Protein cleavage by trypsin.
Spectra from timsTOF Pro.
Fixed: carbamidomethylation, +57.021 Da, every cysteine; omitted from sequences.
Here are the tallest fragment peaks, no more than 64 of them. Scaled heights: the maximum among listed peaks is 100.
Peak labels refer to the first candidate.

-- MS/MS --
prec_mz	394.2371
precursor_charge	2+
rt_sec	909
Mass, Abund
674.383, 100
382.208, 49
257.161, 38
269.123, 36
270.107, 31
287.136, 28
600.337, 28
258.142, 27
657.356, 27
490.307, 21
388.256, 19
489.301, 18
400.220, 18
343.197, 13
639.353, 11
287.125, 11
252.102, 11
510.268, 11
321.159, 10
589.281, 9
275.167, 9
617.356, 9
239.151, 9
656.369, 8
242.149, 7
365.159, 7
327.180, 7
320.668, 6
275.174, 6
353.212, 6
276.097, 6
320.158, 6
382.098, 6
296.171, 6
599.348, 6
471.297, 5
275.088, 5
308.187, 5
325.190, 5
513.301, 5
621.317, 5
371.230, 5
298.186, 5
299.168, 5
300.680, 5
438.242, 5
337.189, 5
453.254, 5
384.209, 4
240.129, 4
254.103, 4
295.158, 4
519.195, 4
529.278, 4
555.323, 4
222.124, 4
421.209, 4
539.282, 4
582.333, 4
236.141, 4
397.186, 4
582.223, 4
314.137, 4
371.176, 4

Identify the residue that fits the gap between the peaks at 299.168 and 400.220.
Subtraction gives 101.052, which matches the residue mass of threonine (T) (101.048).

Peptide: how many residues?
Number of residues: 7.

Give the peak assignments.
int(IQ) 242.149
y2-18 257.161
y2-17 258.142
int(GQT-18) 269.123
y2 275.174
int(GQT) 287.136
b3 299.168
int(QTI) 343.197
y3-17 371.230
b4-18 382.208
y3 388.256
b4 400.220
y4-18 471.297
y4 489.301
b5 513.301
y5-18 599.348
y5-17 600.337
y5 617.356
y6-18 656.369
y6-17 657.356
y6 674.383

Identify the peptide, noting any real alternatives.
LGQTIQK (99%)

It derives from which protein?
Uroporphyrinogen decarboxylase (hemE, B8GW41), residues 278 to 284.

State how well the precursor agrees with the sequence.
-0.4 ppm, based on a calculated m/z of 394.2373.

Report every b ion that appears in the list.
b3, b4 and b5.

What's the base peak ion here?
At m/z 674.383: y6, corresponding to the last 6 residues (GQTIQK), charge 1+.